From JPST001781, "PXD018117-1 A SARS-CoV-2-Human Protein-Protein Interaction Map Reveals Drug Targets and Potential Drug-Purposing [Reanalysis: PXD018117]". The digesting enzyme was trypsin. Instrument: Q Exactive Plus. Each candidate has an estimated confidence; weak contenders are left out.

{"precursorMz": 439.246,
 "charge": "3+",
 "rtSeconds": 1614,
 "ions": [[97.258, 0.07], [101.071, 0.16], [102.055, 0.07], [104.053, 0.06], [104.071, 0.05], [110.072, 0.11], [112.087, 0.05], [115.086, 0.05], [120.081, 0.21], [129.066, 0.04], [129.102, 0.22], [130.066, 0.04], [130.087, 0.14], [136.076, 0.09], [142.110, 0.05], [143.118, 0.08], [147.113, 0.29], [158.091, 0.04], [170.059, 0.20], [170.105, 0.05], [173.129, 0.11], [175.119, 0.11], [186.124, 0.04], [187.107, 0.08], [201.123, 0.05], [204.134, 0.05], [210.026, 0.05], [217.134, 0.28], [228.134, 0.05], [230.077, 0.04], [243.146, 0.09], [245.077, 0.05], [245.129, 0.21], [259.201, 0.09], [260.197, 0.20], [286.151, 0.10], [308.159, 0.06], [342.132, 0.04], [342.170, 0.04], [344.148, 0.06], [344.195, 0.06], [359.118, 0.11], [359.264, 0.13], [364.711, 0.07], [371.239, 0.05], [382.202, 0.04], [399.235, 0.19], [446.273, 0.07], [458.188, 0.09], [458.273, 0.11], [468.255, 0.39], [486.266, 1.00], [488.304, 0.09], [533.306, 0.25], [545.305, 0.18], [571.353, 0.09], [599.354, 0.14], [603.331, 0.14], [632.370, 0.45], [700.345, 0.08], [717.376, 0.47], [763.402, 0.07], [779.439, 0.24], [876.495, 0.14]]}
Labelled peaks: y1 (147.11) | y2 (260.20) | y3 (359.26) | y4 (488.30) | y5 (603.33) | y6 (717.38) | y9^3 (344.20) | b2 (286.15) | b3 (399.24) | b4 (486.27) | b5 (599.35) | y1-H2O (129.10) | y1-NH3 (130.09) | y6-NH3 (700.35) | b4-H2O (468.26) | a3 (371.24) | a4 (458.27) | a5 (571.35) | int(LS-CO) (173.13) | int(LS) (201.12) | int(IN) (228.13) | int(ND) (230.08) | int(DE) (245.08) | int(DEV) (344.15) | int(NDE) (359.12) | int(NDEV) (458.19) | immonium E (102.06) | immonium R-NH3 (112.09)
Potential peptides:
1) RELSINDEVIK - 99%
Mods: none; Elemental formula: C56H98N16O20; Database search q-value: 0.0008; Measured neutral mass: 1314.716 Da